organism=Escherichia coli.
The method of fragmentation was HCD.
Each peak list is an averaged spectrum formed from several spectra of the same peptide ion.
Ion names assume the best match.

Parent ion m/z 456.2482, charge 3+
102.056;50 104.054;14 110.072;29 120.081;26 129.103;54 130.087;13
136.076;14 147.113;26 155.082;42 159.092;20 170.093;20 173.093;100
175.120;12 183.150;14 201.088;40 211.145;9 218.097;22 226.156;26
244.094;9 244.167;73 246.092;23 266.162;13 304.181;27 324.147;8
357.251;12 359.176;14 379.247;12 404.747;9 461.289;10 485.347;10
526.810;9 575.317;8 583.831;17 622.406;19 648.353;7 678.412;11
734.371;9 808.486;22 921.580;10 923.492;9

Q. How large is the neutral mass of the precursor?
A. Neutral mass: 1365.723 Da; formula: (m/z − 1.00728) × 3.

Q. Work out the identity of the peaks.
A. immonium E = 102.06, immonium M = 104.05, immonium H = 110.07, y(1)-18 = 129.10, y(1)-17 = 130.09, y(1) = 147.11, immonium W = 159.09, a(2) = 173.09, int LP-28 = 183.15, b(2) = 201.09, int LP = 211.15, int NM-28 = 218.10, y(2)-18 = 226.16, int EN = 244.09, y(2) = 244.17, int NM = 246.09, int HK = 266.16, int WH = 324.15, y(3) = 357.25, int NML = 359.18, int HKL = 379.25, y(6)^2 = 404.75, y(7)^2 = 461.29, y(4) = 485.35, y(8)^2 = 526.81, y(9)-17^2 = 575.32, y(9)^2 = 583.83, y(5) = 622.41, y(10)^2 = 648.35, y(6) = 808.49

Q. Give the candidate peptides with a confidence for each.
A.
* AENMLWHKLPK: 99%

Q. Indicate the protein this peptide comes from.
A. Bifunctional aldehyde-alcohol dehydrogenase AdhE (adhE, P0A9Q7), residues 448 to 458.